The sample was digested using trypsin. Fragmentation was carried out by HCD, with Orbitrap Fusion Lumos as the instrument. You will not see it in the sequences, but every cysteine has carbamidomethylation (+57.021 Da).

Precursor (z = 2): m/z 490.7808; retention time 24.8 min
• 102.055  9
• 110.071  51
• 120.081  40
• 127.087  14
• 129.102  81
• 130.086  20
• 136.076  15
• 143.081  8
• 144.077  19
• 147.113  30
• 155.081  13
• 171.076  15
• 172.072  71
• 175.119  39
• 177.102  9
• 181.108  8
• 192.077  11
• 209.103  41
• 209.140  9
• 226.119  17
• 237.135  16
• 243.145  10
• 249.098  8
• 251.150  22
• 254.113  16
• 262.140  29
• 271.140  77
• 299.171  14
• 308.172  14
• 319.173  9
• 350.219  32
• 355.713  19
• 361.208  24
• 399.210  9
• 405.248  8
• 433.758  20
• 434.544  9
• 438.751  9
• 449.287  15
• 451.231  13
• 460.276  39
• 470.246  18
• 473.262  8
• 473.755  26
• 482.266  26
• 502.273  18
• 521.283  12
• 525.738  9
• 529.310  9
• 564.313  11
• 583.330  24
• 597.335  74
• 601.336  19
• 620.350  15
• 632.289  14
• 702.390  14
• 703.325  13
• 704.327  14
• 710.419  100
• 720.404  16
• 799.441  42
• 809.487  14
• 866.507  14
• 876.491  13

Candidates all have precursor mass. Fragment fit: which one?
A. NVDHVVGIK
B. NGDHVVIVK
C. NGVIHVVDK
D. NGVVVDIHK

C, that is, NGVIHVVDK. Matched fragment ions of the b and y series: 3 for A, 6 for B, 16 for C and 9 for D.

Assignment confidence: confident, 99%
Peak assignments:
- imm. H, 110.07
- y1-H2O, 129.10
- y1-NH3, 130.09
- a2, 144.08
- y1, 147.11
- b2, 172.07
- internal HV-CO, 209.14
- internal HV, 237.14
- a3, 243.15
- internal IH, 251.15
- b3-NH3, 254.11
- y2, 262.14
- b3, 271.14
- y5++, 299.17
- internal VIH, 350.22
- y6++, 355.71
- y3, 361.21
- y7++, 405.25
- y8++, 433.76
- internal VIHV, 449.29
- internal HVVD, 451.23
- y4, 460.28
- precursor-NH3++, 482.27
- b5, 521.28
- y5, 597.34
- b6, 620.35
- b7-NH3, 702.39
- y6, 710.42
- y7, 809.49
- y8, 866.51